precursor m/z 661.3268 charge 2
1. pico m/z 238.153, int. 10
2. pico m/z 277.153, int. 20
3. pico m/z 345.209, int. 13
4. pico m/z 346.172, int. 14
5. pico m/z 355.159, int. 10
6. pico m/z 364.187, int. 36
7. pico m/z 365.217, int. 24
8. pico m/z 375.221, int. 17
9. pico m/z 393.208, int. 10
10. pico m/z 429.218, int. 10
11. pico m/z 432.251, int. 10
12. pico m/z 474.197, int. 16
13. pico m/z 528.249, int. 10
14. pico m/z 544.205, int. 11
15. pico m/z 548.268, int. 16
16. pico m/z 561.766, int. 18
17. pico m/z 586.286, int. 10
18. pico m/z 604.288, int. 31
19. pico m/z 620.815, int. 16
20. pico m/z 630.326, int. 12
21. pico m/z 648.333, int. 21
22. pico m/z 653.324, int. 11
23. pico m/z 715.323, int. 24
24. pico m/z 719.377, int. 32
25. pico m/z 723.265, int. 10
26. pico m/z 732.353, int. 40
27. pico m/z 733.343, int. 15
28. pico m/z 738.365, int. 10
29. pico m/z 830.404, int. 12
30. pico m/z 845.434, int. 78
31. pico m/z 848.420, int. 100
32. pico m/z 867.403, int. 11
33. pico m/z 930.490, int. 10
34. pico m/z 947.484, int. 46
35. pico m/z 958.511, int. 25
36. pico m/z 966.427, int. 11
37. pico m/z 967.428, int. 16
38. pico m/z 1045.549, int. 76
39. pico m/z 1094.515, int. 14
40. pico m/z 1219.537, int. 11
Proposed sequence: LNM(+15.99)VEAC(+57.02)LLDK
Assignment confidence: 99%
Modified residues: oxidation on M3 and carbamidomethylation on C7
Formula: C55H96N14O19S2
Backbone bonds with an ion: 6 of 10
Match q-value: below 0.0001
Protein: Gamma-interferon-inducible lysosomal thiol reductase (Ifi30, Q9ESY9)
Location: 123-133
Taxon: Mus musculus
Precursor neutral mass: 1320.639 Da
What each peak is: y3 at 375.221, internal EAC(+57.02)L at 474.197, y5-H2O at 630.326, y5 at 648.333, y6 at 719.377, y7-H2O at 830.404, y7 at 848.420, y8 at 947.484, y9 at 1094.515

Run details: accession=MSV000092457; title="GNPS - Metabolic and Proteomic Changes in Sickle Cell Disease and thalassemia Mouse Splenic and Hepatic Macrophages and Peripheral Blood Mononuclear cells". Sample origin: Mus musculus. The sample: material: spleen macrophages; health: beta-thalassemia; genotype: Hbbth3/+ (heterozygous beta1/beta2 globin deletion). Protease: trypsin. Recorded on timsTOF Pro 2.